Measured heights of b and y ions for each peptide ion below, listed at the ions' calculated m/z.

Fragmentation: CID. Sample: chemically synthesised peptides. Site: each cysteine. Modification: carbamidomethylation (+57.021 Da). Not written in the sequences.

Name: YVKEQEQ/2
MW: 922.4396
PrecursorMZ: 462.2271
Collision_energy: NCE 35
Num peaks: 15
147.076 11 y1
263.139 26 b2
276.119 4 y2
324.671 1 b5++
331.161 1 y5++
380.695 3 y6++
389.193 3 b6++
391.234 4 b3
404.178 3 y3
520.277 5 b4
533.220 3 y4
648.335 11 b5
661.315 100 y5
760.384 10 y6
777.378 41 b6

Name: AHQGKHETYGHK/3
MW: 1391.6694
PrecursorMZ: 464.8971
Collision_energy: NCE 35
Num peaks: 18
147.113 14 y1
209.103 70 b2
330.172 6 b6++
337.162 32 b3
341.193 5 y3
394.694 14 b7++
436.206 65 y7++
445.217 10 b8++
504.257 8 y4
522.278 30 b5
528.765 34 y9++
555.260 6 b10++
592.794 60 y10++
605.304 20 y5
623.789 100 b11++
734.347 12 y6
871.406 4 y7
1109.512 18 b10

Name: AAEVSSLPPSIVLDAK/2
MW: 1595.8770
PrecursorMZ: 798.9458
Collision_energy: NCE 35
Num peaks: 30
272.124 1 b3
333.177 1 y3
371.193 1 b4
421.753 1 y8++
446.261 1 y4
458.225 1 b5
470.279 1 y9++
545.257 3 b6
545.329 3 y5
570.337 1 y11++
658.341 26 b7
658.413 26 y6
663.387 1 y13++
727.909 1 y14++
745.445 1 y7
755.393 1 b8
763.427 1 y15++
842.498 1 y8
852.446 1 b9
939.478 100 b10
939.551 100 y9
1052.562 7 b11
1052.635 7 y10
1139.667 4 y11
1151.631 1 b12
1226.699 5 y12
1264.715 1 b13
1325.767 1 y13
1379.742 1 b14
1450.779 1 b15

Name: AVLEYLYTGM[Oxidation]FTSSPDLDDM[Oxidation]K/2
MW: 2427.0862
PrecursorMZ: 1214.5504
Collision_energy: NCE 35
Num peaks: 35
409.175 6 y3
413.239 1 b4
524.202 14 y4
576.303 5 b5
636.277 1 y11++
637.286 12 y5
689.387 12 b6
738.305 1 y13++
752.313 3 y6
788.829 1 y14++
849.366 100 y7
852.450 13 b7
870.361 1 y15++
926.903 2 y16++
936.398 72 y8
953.498 15 b8
1008.434 13 y17++
1010.519 6 b9
1023.430 51 y9
1124.478 32 y10
1129.498 10 y19++
1157.555 15 b10
1271.546 23 y11
1304.623 20 b11
1405.671 26 b12
1418.581 11 y12
1475.603 55 y13
1492.703 21 b13
1576.651 42 y14
1579.735 25 b14
1676.788 2 b15
1739.714 28 y15
1791.815 3 b16
1852.798 4 y16
1904.899 9 b17

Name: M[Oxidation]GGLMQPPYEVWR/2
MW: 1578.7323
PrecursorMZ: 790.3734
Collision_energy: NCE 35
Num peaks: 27
262.086 2 b3
361.198 4 y2
375.170 3 b4
425.216 1 y6++
460.267 4 y3
506.210 6 b5
537.772 2 y8++
589.309 8 y4
603.292 2 y9++
634.269 27 b6
659.834 12 y10++
688.345 7 y11++
716.856 7 y12++
731.321 6 b7
752.373 7 y5
828.374 1 b8
849.425 6 y6
946.478 100 y7
991.438 6 b9
1074.537 16 y8
1120.480 4 b10
1205.577 6 y9
1219.549 5 b11
1318.661 2 y10
1375.683 1 y11
1405.628 6 b12
1432.704 4 y12

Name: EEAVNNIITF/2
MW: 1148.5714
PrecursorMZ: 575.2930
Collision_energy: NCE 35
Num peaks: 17
166.086 6 y1
259.092 5 b2
267.134 3 y2
330.130 1 b3
380.218 2 y3
429.198 28 b4
493.302 100 y4
543.241 87 b5
607.345 2 y5
657.284 6 b6
721.388 2 y6
770.368 5 b7
820.456 2 y7
883.452 2 b8
891.493 1 y8
984.500 4 b9
1020.536 1 y9

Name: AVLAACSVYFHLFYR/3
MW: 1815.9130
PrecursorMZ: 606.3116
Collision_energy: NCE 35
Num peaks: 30
171.113 1 b2
175.119 1 y1
243.129 1 y3++
284.197 5 b3
338.182 1 y2
355.234 5 b4
368.200 1 y5++
426.271 3 b5
441.735 2 y6++
485.251 1 y3
523.266 8 y7++
572.801 2 y8++
586.302 3 b6
598.335 1 y4
616.317 4 y9++
666.842 1 b12++
673.334 1 b7
696.332 21 y10++
731.850 41 y11++
735.394 1 y5
740.376 1 b13++
767.369 53 y12++
772.402 2 b8
823.911 100 y13++
873.445 1 y14++
882.462 1 y6
935.466 1 b9
1045.525 1 y7
1082.534 1 b10
1231.626 1 y9

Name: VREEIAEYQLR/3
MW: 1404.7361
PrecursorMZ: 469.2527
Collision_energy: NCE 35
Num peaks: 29
175.119 13 y1
193.113 1 b3++
208.634 3 y3++
256.177 2 b2
257.635 1 b4++
288.203 26 y2
290.166 44 y4++
314.177 12 b5++
349.695 59 b6++
354.687 25 y5++
385.219 3 b3
390.206 56 y6++
414.217 67 b7++
416.262 50 y3
446.748 2 y7++
495.748 42 b8++
511.269 2 y8++
514.262 12 b4
559.777 22 b9++
579.325 100 y4
616.320 26 b10++
627.346 50 b5
698.383 33 b6
708.367 49 y5
779.405 12 y6
827.426 24 b7
892.489 1 y7
990.489 1 b8
1118.548 1 b9

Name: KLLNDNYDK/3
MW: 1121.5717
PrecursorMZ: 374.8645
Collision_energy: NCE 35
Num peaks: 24
147.113 19 y1
178.139 3 b3++
213.105 10 y3++
235.160 31 b4++
242.186 24 b2
262.140 33 y2
270.127 16 y4++
292.674 47 b5++
327.640 47 y5++
349.695 82 b6++
355.270 79 b3
384.662 12 y6++
425.203 100 y3
431.227 17 b7++
441.204 15 y7++
469.313 23 b4
488.740 26 b8++
497.746 9 y8++
539.246 21 y4
584.340 13 b5
654.273 8 y5
698.383 4 b6
768.316 1 y6
861.446 1 b7

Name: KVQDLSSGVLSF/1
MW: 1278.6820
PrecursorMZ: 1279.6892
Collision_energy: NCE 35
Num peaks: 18
356.229 1 b3
366.202 1 y3
465.271 1 y4
471.256 13 b4
522.292 3 y5
584.340 21 b5
609.324 2 y6
671.372 18 b6
696.356 2 y7
758.404 14 b7
809.440 6 y8
815.426 10 b8
914.494 98 b9
924.467 1 y9
1027.578 100 b10
1052.526 5 y10
1114.610 85 b11
1151.594 2 y11

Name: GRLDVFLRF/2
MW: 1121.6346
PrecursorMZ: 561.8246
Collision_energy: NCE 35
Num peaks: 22
166.086 2 y1
214.130 9 b2
271.158 1 b5++
291.674 1 y4++
322.187 6 y2
327.214 3 b3
341.208 1 y5++
344.692 4 b6++
401.235 2 b7++
435.271 10 y3
442.241 93 b4
455.263 1 y7++
479.285 46 b8++
533.314 9 y8++
541.309 14 b5
582.340 22 y4
681.408 100 y5
688.378 32 b6
796.435 23 y6
801.462 29 b7
909.519 28 y7
957.563 2 b8

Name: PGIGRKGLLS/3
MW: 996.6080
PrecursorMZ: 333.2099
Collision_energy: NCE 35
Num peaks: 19
106.050 8 y1
155.081 4 b2
219.134 2 y2
241.148 1 b5++
259.171 1 y5++
268.166 1 b3
305.195 2 b6++
333.706 1 b7++
337.221 1 y6++
365.732 1 y7++
389.239 1 y4
390.248 13 b8++
422.274 4 y8++
446.790 100 b9++
450.785 27 y9++
481.288 1 b5
517.334 1 y5
609.383 1 b6
666.405 1 b7

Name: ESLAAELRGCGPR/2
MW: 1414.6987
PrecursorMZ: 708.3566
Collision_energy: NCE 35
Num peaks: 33
217.082 1 b2
272.172 21 y2
329.193 89 y3
330.166 21 b3
351.677 28 y6++
401.203 20 b4
408.219 97 y7++
464.248 10 b9++
472.240 21 b5
472.740 21 y8++
489.224 34 y4
508.259 43 y9++
543.777 31 y10++
544.264 22 b10++
546.245 100 y5
572.774 36 b11++
600.319 50 y11++
601.283 48 b6
621.301 50 b12++
643.835 99 y12++
702.346 26 y6
714.367 10 b7
815.430 20 y7
870.468 30 b8
927.489 58 b9
944.473 25 y8
1015.510 17 y9
1086.547 19 y10
1087.520 11 b10
1144.542 12 b11
1199.631 2 y11
1241.594 45 b12
1286.663 21 y12

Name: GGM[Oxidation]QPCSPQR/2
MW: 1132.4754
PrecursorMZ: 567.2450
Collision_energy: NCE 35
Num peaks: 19
175.119 8 y1
262.086 9 b3
303.178 1 y2
324.150 2 y5++
390.144 15 b4
400.230 16 y3
436.706 100 y7++
487.197 21 b5
487.262 21 y4
510.223 13 y8++
538.734 75 y9++
647.228 11 b6
647.293 11 y5
734.260 7 b7
744.346 40 y6
831.312 2 b8
872.404 11 y7
959.371 13 b9
1076.461 1 y9